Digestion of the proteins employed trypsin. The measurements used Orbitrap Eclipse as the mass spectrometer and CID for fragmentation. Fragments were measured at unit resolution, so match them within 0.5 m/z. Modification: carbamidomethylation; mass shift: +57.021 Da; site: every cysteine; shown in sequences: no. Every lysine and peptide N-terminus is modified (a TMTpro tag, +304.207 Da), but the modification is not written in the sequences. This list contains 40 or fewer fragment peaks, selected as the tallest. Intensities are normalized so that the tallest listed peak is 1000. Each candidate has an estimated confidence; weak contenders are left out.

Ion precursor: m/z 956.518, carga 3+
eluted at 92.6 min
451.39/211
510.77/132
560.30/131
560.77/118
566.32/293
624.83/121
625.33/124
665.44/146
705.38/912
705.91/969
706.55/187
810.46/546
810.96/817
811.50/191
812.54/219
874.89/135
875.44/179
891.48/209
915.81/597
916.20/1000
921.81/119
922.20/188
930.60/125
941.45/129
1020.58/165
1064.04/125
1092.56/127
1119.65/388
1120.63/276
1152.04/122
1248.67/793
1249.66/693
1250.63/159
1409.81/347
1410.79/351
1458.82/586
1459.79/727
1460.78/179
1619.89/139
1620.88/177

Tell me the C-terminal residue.
K = lysine.

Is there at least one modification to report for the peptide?
Nope.

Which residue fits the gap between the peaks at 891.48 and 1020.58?
The separation is 129.10, consistent with glutamate (E) at residue mass 129.04.

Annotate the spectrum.
y11²⁺ = 705.38, b8 = 1248.67, b8 13C = 1249.66, b10 = 1458.82, y13²⁺ = 810.46, b7 = 1119.65, y11 13C = 1410.79, y11 = 1409.81, y2 = 566.32, b7 13C = 1120.63, y4 = 812.54, y1 = 451.39, b5 = 891.48, y14²⁺ = 875.44, b6 = 1020.58, y3 = 665.44, y13 = 1619.89, b6²⁺ = 510.77, b7²⁺ = 560.30, y5 = 941.45, b19²⁺ = 1152.04, b8²⁺ = 624.83

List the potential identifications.
AICEIEVEPLPGGSGIEFVDK, probability 99%

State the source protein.
Translation elongation factor G-related protein (KY5_1312, A0A291Q3J0), residues 544 to 564.

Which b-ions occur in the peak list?
b5, b6, b7, b8, b10 and b19.